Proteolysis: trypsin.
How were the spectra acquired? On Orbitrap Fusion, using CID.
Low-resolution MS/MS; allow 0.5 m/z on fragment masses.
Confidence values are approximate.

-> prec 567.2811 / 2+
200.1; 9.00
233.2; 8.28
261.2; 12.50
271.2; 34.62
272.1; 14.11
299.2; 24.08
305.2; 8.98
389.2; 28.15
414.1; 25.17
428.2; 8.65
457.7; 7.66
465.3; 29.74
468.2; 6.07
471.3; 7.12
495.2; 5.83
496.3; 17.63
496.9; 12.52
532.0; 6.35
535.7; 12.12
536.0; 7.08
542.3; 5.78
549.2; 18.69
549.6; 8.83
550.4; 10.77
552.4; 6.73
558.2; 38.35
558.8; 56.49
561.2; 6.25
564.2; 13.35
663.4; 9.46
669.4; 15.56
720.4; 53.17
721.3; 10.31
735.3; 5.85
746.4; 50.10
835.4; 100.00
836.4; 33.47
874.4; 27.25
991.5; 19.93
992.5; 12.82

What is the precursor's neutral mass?
Subtract 1.00728 from the m/z and multiply the result by 2: 1132.548 Da.

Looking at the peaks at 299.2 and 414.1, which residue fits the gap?
A difference of 114.9 is observed; it matches aspartate (D), residue mass 115.0.

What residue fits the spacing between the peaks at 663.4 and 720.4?
Difference 57.0, in line with glycine (G) (residue mass 57.0).

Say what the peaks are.
y3 at 305.2, y4 at 465.3, y5 at 564.2, y6 at 663.4, y7 at 720.4, y8 at 835.4, y9++ at 468.2, y10 at 991.5, y10++ at 496.3, y11++ at 532.0, b3 at 200.1, b4 at 299.2, b5 at 414.1, b6 at 471.3, b8 at 669.4, b7-H2O at 552.4, a4 at 271.2, a7 at 542.3, p-H2O++ at 558.2, y7 isotope at 721.3, y8 isotope at 836.4, y10 isotope at 992.5

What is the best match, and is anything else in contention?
{"AAGVDGVVC[Carbamidomethyl]SAK": 0.99}

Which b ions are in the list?
b3, b4, b5, b6 and b8.

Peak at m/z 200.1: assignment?
The peak at m/z 200.1 is assigned to b3, which represents the first 3 residues (AAG), charge 1+.

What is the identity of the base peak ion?
At m/z 835.4 the ion is y8, which denotes the last 8 residues (DGVVCSAK), charge 1+.

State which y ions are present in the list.
y3, y4, y5, y6, y7, y8, y9, y10 and y11.